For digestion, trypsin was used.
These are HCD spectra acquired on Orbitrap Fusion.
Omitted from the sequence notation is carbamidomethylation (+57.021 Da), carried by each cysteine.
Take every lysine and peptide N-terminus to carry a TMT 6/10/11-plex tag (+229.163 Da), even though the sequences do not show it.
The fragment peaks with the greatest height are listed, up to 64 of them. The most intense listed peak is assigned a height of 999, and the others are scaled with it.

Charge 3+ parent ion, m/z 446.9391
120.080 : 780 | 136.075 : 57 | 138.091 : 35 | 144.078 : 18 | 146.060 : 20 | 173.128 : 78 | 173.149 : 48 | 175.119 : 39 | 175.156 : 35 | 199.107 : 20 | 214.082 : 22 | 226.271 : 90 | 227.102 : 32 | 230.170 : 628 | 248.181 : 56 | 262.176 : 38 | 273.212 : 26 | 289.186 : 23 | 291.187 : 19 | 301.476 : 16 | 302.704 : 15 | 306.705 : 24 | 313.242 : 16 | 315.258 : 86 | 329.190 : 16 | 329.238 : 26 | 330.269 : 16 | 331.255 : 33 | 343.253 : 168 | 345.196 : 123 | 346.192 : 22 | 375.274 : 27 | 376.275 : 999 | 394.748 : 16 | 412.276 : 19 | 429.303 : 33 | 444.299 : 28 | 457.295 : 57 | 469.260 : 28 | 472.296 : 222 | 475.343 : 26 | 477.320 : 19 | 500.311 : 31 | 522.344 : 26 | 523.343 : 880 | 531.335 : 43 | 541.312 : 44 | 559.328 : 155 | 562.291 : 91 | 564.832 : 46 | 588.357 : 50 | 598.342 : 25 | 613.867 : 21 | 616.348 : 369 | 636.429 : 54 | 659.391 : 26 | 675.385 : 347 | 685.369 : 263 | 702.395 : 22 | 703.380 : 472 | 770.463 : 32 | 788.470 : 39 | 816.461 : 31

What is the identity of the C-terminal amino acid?
Lysine, K.

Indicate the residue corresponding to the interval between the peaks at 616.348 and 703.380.
Gap: 87.032 | Match: serine (S) | Residue mass: 87.032

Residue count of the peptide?
It has 8 residues.

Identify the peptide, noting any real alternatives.
1) LESGSIFK (99%)

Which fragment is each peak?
{"376.28": "y1", "523.34": "y2", "262.18": "y2^2", "636.43": "y3", "343.25": "b1", "472.30": "b2", "559.33": "b3", "616.35": "b4", "703.38": "b5", "816.46": "b6", "541.31": "b3-18", "598.34": "b4-18", "685.37": "b5-18", "315.26": "a1", "444.30": "a2", "531.34": "a3", "588.36": "a4", "675.39": "a5", "788.47": "a6", "120.08": "imm(F)", "230.17": "tag ion"}